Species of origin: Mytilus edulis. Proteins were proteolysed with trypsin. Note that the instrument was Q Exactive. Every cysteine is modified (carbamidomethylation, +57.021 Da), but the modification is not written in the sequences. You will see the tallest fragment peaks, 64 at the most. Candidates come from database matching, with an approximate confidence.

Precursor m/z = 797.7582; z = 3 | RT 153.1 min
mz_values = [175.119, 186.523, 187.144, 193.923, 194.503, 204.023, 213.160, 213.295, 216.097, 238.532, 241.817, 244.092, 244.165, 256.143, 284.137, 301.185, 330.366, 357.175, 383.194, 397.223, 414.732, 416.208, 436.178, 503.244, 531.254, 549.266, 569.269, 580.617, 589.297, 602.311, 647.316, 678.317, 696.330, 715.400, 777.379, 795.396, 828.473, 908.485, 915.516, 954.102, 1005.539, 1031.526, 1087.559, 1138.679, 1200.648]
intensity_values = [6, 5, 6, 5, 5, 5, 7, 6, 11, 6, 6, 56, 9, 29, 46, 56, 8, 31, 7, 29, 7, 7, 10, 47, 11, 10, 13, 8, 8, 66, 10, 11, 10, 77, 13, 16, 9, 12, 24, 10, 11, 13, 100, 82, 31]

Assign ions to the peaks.
244.165 -> y2 | 301.185 -> y3 | 416.208 -> y4 | 503.244 -> y5 | 602.311 -> y6 | 715.400 -> y7 | 828.473 -> y8 | 915.516 -> y9 | 1087.559 -> y11 | 1200.648 -> y12 | 216.097 -> b3 | 436.178 -> b5 | 549.266 -> b6 | 696.330 -> b7 | 795.396 -> b8 | 908.485 -> b9 | 1005.539 -> b10 | 531.254 -> b6-18 | 678.317 -> b7-18 | 777.379 -> b8-18 | 213.160 -> int VL | 256.143 -> int PW-28 | 284.137 -> int PW | 397.223 -> int LPW | 569.269 -> int PWLGD

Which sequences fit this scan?
SGAGYLFVLPWLGDSLLVSDGPK (99%)

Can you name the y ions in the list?
y2, y3, y4, y5, y6, y7, y8, y9, y11 and y12.

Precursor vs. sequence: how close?
The mass error is +0.2 ppm, as the calculated m/z is 797.7580.

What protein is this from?
CYP4B1 (MEDL_52307, A0A8S3UFK1), residues 111 to 133 (shared; other genes: 1).